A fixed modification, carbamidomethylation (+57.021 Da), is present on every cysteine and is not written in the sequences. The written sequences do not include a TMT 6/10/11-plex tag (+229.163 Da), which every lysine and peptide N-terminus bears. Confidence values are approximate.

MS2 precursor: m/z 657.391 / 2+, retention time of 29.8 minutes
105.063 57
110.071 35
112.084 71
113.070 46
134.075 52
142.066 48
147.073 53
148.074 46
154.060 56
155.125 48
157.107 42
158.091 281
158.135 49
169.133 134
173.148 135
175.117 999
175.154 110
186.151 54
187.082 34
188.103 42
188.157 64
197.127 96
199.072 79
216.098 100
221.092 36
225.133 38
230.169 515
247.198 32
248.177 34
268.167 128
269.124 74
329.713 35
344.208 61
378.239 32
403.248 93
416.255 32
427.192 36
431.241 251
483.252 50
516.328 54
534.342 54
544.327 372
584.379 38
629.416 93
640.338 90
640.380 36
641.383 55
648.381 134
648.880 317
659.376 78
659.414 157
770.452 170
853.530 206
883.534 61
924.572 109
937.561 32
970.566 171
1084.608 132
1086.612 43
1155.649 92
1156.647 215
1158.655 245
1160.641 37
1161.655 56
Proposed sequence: NSLLPVASQR (confidence 99%)
Mods: only the fixed ones
Monoisotopic mass: 1312.7666 Da
Share of listed intensity explained: 61%
Cleavages seen: 6 of 9
Fragment annotation:
175.12  y1
770.45  y7
883.53  y8
970.57  y9
344.21  b1
431.24  b2
544.33  b3
853.53  b6
924.57  b7
157.11  y1-18
158.09  y1-17
640.34  y6-17
640.38  b4-17
403.25  a2
516.33  a3
648.38  prec-18^2
648.88  prec-17^2
169.13  int. PV-28
188.10  int. SQ-28
197.13  int. PV
216.10  int. SQ
483.25  int. PVASQ
230.17  intact tag

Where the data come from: Recorded for this sample: organism: Haematococcus pluvialis; material: extracellular vesicles from culture medium; treatment: high light (350 µmol/m2/s) and sodium acetate (45 mM) stress; extract: exosome protein extraction kit, tryptic peptides; method: TMT labelling, HPLC fractionation, LC-MS/MS. Proteolytic enzyme: trypsin.